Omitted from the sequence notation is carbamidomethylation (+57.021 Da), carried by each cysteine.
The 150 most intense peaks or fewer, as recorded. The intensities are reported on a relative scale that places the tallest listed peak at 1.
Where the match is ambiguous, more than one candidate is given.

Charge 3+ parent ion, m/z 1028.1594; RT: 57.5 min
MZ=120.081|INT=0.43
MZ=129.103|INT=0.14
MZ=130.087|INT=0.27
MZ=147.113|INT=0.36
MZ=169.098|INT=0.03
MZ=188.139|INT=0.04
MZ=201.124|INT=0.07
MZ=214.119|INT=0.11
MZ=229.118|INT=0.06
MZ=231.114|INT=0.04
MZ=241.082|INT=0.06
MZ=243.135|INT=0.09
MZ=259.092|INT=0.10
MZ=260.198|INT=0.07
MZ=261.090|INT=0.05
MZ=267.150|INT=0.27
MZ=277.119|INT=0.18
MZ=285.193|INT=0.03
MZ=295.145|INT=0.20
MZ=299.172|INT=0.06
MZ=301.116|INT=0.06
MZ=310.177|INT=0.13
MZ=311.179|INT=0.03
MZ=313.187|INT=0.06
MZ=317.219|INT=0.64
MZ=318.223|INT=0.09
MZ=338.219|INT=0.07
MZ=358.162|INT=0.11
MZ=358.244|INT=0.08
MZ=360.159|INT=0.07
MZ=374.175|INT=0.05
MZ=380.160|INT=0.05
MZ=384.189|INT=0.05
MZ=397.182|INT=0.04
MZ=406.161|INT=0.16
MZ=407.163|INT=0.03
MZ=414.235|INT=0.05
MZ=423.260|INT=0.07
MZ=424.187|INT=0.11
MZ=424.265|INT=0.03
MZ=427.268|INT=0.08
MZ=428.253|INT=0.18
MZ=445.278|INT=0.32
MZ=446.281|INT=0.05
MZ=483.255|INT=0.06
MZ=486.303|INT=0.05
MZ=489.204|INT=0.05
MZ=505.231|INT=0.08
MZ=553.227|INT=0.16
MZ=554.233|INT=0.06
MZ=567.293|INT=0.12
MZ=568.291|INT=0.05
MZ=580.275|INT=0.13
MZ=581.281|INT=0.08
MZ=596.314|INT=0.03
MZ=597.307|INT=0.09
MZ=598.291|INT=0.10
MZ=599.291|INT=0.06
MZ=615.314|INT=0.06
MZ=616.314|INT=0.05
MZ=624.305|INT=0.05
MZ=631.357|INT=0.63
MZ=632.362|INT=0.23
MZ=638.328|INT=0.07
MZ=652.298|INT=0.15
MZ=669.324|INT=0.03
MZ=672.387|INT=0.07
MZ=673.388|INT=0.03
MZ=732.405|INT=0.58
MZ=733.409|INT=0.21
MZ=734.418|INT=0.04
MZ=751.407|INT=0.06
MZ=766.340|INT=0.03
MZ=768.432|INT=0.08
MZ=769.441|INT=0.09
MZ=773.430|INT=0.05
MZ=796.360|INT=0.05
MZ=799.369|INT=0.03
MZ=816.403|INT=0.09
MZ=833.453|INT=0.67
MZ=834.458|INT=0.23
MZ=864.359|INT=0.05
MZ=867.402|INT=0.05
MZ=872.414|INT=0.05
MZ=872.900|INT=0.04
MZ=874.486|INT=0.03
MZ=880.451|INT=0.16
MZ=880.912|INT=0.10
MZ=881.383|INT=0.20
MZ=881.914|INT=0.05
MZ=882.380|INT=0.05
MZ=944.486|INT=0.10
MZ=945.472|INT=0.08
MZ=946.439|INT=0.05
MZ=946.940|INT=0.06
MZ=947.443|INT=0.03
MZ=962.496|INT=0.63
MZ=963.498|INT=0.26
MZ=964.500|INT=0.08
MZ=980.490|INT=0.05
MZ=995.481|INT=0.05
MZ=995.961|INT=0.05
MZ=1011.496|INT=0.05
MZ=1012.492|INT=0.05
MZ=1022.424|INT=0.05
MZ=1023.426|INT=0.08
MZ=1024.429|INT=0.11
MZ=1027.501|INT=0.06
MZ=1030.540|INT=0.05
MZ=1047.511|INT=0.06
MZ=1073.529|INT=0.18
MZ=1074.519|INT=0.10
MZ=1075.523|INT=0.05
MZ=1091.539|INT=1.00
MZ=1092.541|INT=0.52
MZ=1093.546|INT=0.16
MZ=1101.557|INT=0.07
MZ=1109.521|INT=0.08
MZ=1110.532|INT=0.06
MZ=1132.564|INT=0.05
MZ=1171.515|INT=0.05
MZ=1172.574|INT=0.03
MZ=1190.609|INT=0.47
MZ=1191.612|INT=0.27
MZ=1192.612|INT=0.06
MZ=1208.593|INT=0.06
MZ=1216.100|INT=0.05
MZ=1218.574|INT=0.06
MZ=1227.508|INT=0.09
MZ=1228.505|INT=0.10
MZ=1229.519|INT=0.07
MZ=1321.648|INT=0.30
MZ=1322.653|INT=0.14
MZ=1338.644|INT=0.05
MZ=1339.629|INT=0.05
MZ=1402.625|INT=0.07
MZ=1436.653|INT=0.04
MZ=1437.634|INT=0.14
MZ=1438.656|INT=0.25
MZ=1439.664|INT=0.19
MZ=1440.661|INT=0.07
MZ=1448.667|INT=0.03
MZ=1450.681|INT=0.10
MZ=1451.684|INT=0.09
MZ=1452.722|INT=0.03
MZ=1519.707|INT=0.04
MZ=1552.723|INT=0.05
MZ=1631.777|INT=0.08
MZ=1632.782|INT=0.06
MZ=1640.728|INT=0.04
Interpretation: FFEEVNDPAK(+42.01)NDALEMVEETTWQGLK (prob. 0.90)
Mods: acetylation on K10 | Molecular formula: C137H204N32O47S | Calculated monoisotopic mass: 3081.4277 Da | Backbone bonds with an ion: 17 of 25 | Protein match: Very long-chain specific acyl-CoA dehydrogenase, mitochondrial (ACADVL, P49748) | Location: 112-137 | Species: Homo sapiens | Residues whose order the peaks leave open: D7-L14
Peaks accounted for:
147.113 → y1
260.198 → y2
317.219 → y3
445.278 → y4
631.357 → y5
732.405 → y6
833.453 → y7
962.496 → y8
1091.539 → y9
1190.609 → y10
1321.648 → y11
1450.681 → y12
295.145 → b2
424.187 → b3
553.227 → b4
652.298 → b5
766.340 → b6
129.103 → y1-H2O
130.087 → y1-NH3
427.268 → y4-H2O
428.253 → y4-NH3
944.486 → y8-H2O
945.472 → y8-NH3
1073.529 → y9-H2O
1074.519 → y9-NH3
267.150 → a2
624.305 → a5
169.098 → int. PA
201.124 → int. EV-CO
214.119 → int. VN
229.118 → int. EV
231.114 → int. MV
241.082 → int. EE-H2O
243.135 → int. LE
259.092 → int. EE
261.090 → int. EM
277.119 → int. FE
299.172 → int. QGL
301.116 → int. NDA
358.162 → int. EEV
360.159 → int. EMV
374.175 → int. LEM
406.161 → int. FEE
489.204 → int. EMVE
505.231 → int. FEEV
120.081 → immonium F
318.223 → y3 isotope
407.163 → int. FEE isotope
446.281 → y4 isotope
554.233 → b4 isotope
632.362 → y5 isotope
733.409 → y6 isotope
734.418 → y6 2nd isotope
834.458 → y7 isotope
963.498 → y8 isotope
964.500 → y8 2nd isotope
1075.523 → y9-NH3 isotope
1092.541 → y9 isotope
1093.546 → y9 2nd isotope
1191.612 → y10 isotope
1192.612 → y10 2nd isotope
1322.653 → y11 isotope
1451.684 → y12 isotope

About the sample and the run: The biological material was derived from Homo sapiens. The protease here was trypsin. The technique used to fragment the peptides was HCD.